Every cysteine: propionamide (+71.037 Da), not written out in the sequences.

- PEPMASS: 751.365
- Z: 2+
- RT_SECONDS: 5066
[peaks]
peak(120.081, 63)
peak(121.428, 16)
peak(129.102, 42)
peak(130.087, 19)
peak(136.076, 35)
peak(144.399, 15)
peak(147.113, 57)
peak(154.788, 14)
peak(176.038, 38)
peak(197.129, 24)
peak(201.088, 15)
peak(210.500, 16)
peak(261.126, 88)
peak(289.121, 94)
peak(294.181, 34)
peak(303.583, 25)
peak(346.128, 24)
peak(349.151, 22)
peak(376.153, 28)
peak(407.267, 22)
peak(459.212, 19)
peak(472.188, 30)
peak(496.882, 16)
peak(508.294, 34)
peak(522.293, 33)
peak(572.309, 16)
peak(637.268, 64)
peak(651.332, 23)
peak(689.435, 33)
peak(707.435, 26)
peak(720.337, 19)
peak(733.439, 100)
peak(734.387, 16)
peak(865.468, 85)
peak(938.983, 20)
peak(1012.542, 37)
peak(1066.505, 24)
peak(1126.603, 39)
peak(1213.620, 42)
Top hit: [Formyl]-M[Oxidation]LSNFLTEDLFK, probability 90%
PTMs: formylation on the N-terminus and oxidation on M1 | Calculated mass: 1500.7170 Da | Explained intensity: 63% | Bond coverage: 10 of 11 | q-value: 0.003 | Measured neutral mass: 1500.715 Da
Annotation: 147.113 (y1) | 294.181 (y2) | 407.267 (y3) | 522.293 (y4) | 651.332 (y5) | 865.468 (y7) | 1012.542 (y8) | 1213.620 (y10) | 176.038 (b1) | 289.121 (b2) | 376.153 (b3) | 637.268 (b5) | 129.102 (y1-H2O) | 130.087 (y1-NH3) | 472.188 (b4-H2O) | 261.126 (a2) | 346.128 (int(TED)) | 349.151 (int(SNF)) | 459.212 (int(LTED)) | 120.081 (F immonium)

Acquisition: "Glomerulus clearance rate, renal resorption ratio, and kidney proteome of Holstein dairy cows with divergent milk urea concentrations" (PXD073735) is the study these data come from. The material is from Bos taurus. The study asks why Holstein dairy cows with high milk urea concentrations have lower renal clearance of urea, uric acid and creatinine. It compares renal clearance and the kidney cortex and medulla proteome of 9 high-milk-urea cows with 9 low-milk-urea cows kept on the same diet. Conditions of this sample: strain: German Holstein; material: kidney cortex and medulla; medium: total mixed ration, 15% crude protein. Peptides were generated by digestion with trypsin. Acquired on Q Exactive HF.